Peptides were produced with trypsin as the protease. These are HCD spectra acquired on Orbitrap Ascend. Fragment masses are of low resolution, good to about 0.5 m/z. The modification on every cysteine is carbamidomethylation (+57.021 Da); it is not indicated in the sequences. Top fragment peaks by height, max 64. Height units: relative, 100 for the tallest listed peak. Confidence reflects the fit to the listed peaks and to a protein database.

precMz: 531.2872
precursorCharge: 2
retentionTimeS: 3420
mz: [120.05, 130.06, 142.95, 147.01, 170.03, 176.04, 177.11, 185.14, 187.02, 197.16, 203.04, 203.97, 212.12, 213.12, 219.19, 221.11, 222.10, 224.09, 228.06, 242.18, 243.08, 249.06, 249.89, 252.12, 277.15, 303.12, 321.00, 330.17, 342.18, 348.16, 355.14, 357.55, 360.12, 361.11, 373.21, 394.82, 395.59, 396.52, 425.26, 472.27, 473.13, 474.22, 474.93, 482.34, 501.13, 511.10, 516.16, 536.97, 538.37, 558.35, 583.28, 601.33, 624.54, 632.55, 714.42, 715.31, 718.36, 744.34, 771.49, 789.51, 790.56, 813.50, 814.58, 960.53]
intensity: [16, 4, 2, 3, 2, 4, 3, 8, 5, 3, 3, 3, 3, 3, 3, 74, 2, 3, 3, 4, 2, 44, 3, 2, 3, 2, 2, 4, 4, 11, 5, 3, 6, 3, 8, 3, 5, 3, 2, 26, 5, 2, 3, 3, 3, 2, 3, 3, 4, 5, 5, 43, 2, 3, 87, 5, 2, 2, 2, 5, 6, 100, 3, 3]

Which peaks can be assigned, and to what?
813.50	y7
714.42	y6
221.11	a2
249.06	b2
601.33	y5
472.27	y4
120.05	imm(F)
348.16	b3
185.14	y1
373.21	y3
715.31	y6 isotope
583.28	y5-H2O
473.13	y4 isotope
242.18	y2
330.17	b3-H2O
814.58	y7 isotope
960.53	y8

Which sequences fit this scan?
TFVLEVMGR(+10) [near certain, 99%]

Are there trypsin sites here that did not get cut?
Zero missed sites.

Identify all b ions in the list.
b2 and b3.

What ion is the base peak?
mz=813.50; ion=y7; description=the last 7 residues (VLEVMGR), charge 1+